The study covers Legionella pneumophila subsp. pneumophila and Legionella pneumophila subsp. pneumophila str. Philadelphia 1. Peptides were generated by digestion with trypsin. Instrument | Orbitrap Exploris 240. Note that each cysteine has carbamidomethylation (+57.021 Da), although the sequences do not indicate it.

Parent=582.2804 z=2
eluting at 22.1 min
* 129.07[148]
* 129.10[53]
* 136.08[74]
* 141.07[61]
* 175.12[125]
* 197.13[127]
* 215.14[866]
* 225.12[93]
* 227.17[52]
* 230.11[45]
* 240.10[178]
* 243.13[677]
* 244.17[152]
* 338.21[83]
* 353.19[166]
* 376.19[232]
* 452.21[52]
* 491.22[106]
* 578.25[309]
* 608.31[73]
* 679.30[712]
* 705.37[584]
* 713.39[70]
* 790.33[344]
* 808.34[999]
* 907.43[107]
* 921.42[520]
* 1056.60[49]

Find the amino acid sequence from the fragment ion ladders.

Precursor neutral mass is 1162.546 Da (m/z 582.2804, charge state 2+).

y fragments, read from the C-terminus, starting with one water and one proton (19.018):
y1 175.12: +156.10 = R
y3 376.19: +201.07 = a gap that may be N + S (this step gives no order)
y4 491.22: +115.03 = D
y5 578.25: +87.03 = S
y6 679.30: +101.05 = T
y7 808.34: +129.04 = E
y8 921.42: +113.08 = L/I
Last y ion to whole peptide (MH+): 242.13 = a gap that may be E + L/I, or K + N (this step gives no order)

What the steps support is [242.13 Da]LETSD[201.07 Da]R; they leave the rest open. L stands for leucine or isoleucine, which have the same mass.

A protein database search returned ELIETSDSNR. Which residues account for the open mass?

The gap of 242.13 is EL, calculated 242.127.
The gap of 201.07 is SN, calculated 201.075.
Its calculated mass is 1162.547 Da, and the precursor gives 1162.546.

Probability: 0.99
Fragment matches: 808.34 y7, 215.14 a2, 679.30 y6, 243.13 b2, 921.42 y8, 790.33 y7-H2O, 578.25 y5, 376.19 y3, 175.12 y1, 491.22 y4, 225.12 b2-H2O, 338.21 b3-H2O, 452.21 y8-H2O^2, 227.17 internal LI